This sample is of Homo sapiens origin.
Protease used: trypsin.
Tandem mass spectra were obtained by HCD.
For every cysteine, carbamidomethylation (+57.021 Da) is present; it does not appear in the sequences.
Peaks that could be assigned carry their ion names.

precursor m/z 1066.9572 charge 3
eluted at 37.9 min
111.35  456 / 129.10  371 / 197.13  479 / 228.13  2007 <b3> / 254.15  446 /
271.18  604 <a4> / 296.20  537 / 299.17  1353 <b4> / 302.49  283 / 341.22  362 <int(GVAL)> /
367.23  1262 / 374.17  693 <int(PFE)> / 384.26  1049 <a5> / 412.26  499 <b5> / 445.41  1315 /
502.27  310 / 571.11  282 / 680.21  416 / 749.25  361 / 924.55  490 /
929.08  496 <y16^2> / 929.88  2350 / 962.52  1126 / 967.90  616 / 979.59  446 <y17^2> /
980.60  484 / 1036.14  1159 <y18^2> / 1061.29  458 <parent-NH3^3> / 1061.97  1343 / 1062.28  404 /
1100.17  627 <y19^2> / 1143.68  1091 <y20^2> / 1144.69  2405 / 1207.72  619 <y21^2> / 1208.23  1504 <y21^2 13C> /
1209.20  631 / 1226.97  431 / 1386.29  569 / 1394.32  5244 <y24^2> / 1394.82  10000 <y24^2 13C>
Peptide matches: {"AGVALPFEKSQLTLKVVSAKPKVHNRQPR": 0.90}
Calculated monoisotopic mass: 3197.8513 Da
Matched intensity: 62%
Backbone bonds with an ion: 9 of 28
Protein's organism: Homo sapiens
Observed mass: 3197.850 Da
Order taken from the database: A1-V3, P6-E8, L14-R29